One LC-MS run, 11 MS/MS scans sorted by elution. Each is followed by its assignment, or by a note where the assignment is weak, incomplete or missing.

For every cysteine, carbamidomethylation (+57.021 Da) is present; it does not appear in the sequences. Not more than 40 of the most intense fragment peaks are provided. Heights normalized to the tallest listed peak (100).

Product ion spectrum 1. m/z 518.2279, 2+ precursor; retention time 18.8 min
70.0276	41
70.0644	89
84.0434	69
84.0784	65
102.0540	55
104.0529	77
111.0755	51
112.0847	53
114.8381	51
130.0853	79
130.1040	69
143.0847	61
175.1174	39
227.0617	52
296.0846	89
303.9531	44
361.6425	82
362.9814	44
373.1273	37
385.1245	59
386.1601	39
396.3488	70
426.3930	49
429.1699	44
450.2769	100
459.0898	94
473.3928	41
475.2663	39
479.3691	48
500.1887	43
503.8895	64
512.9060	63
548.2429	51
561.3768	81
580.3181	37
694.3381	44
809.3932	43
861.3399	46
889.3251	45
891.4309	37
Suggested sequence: not identified

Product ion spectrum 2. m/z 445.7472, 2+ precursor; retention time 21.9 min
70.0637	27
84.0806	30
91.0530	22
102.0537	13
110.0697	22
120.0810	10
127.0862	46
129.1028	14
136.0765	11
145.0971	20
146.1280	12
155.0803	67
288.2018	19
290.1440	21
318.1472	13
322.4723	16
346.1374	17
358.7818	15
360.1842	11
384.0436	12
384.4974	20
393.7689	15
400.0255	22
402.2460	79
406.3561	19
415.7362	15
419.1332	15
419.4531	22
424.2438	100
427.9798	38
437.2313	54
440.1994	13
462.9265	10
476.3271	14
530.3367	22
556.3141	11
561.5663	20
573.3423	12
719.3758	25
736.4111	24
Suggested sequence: unassigned

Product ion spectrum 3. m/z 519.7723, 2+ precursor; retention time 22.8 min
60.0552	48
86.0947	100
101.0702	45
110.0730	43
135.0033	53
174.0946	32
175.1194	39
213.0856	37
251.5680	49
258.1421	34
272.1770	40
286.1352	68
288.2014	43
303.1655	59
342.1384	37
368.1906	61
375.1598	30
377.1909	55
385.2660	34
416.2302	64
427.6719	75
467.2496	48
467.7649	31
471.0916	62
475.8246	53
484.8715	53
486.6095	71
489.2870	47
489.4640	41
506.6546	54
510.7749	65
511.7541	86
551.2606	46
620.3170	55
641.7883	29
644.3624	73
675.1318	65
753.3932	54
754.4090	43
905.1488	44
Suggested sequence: none found

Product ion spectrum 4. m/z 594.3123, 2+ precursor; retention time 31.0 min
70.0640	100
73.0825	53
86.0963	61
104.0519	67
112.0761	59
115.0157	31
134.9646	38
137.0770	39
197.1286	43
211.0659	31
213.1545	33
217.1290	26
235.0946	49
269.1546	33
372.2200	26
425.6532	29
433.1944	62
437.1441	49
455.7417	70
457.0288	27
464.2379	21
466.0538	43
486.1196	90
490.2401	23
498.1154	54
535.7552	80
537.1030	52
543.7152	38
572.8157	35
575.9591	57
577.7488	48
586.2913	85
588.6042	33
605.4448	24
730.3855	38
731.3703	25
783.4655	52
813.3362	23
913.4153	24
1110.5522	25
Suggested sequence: RTNYYTLTR
Estimated confidence: 60%
Not ruled out: none close
Ions assigned: 86.0963 immonium L/I, 372.2200 y3-NH3

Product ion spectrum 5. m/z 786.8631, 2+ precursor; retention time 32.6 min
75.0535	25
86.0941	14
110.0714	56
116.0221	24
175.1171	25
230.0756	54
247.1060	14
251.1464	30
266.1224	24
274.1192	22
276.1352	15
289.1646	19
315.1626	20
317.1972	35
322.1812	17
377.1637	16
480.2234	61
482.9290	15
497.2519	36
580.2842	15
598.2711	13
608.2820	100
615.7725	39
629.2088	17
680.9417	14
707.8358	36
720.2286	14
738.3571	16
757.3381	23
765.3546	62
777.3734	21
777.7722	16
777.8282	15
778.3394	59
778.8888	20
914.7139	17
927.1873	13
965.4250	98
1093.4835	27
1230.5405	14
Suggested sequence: not identified

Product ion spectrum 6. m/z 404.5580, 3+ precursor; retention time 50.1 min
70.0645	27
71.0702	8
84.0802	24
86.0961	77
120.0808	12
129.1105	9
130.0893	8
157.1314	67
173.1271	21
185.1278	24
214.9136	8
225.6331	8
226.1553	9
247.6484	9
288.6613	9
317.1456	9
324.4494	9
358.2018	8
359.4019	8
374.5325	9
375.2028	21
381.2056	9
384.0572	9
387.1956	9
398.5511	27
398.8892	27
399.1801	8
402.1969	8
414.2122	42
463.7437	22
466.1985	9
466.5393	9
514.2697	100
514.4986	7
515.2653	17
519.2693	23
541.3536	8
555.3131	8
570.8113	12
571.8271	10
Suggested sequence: ALTVFGEYRR
Estimated confidence: 90%
Not ruled out: none close
Formula: C55H86N16O15
Calculated monoisotopic mass: 1210.6459 Da
Share of listed intensity explained: 59%
Bonds covered: 6 of 9
Ions assigned: 86.0961 immonium L/I, 120.0808 immonium F, 157.1314 a2, 185.1278 b2, 247.6484 y3++, 398.5511 prec-H2O+++, 398.8892 prec-H2O+++ isotope, 414.2122 y6++, 463.7437 y7++, 514.2697 y8++, 519.2693 b9++, 570.8113 y9++

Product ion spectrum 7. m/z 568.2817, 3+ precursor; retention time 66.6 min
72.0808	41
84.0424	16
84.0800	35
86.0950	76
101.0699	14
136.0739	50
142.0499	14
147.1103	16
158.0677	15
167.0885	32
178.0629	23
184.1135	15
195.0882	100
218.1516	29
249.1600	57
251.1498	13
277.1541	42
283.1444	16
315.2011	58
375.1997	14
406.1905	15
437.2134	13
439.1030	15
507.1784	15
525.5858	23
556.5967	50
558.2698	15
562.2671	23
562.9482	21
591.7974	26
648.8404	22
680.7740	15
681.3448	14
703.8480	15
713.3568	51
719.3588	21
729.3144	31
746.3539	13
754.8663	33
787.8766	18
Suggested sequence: no peptide assigned

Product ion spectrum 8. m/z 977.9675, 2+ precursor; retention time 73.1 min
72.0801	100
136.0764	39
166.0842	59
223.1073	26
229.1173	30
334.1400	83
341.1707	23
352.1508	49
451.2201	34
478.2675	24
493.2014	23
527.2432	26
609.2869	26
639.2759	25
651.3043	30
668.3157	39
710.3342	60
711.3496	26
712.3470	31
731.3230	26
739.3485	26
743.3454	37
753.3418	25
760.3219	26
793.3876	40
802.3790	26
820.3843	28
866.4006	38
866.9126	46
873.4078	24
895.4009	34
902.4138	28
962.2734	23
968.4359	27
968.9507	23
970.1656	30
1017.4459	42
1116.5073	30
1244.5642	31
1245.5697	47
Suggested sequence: unassigned

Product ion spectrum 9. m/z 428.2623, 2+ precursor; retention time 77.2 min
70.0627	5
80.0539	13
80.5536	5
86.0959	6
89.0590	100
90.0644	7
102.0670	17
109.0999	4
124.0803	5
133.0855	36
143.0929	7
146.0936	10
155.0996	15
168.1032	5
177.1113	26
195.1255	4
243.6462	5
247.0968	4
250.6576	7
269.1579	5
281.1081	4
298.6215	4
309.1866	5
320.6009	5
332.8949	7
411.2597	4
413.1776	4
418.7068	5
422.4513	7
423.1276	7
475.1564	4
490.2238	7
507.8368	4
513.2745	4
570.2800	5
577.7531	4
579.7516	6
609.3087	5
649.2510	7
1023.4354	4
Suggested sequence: unknown

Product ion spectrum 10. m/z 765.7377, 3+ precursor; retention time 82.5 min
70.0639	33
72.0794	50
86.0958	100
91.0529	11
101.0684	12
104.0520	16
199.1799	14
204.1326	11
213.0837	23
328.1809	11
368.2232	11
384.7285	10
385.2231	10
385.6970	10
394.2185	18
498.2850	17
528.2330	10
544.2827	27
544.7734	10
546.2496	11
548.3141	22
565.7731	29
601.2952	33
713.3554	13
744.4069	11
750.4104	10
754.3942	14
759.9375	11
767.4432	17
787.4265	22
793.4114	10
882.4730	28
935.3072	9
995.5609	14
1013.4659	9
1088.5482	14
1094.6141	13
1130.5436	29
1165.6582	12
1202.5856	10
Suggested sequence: no peptide assigned

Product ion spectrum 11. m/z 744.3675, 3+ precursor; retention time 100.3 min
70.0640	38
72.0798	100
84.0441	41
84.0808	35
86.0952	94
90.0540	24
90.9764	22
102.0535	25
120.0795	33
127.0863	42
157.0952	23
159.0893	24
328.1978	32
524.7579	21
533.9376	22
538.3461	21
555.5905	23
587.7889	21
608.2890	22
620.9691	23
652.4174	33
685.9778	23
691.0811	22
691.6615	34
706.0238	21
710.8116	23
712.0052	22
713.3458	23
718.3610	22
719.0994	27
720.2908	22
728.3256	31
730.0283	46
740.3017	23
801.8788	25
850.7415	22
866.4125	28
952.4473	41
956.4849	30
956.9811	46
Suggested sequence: none found

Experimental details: The sample was sourced from Haloferax mediterranei ATCC 33500. Membrane pellet solubilised with Triton X-100, enriched by DEAE-Sepharose then Q-Sepharose; TCA precipitation, reduction, alkylation, trypsin in-solution digestion, C18 desalting; Agilent 1290 LC with AdvanceBio peptide mapping column, 6550 QTOF, positive ESI, Auto MS/MS top 20. Sample details: strain: R-4 (ATCC 33500); material: membrane fraction (detergent micelles); genotype: wild type; treatment: anaerobic with 50 mM nitrate (denitrifying); time: 6 days anaerobic incubation; medium: 20% salt water with 0.5% yeast extract; extract: Triton X-100 solubilised membrane proteins; method: reversed-phase peptide LC, positive ESI QTOF, Auto MS/MS. The sample was digested using trypsin. The spectra were recorded with CID fragmentation.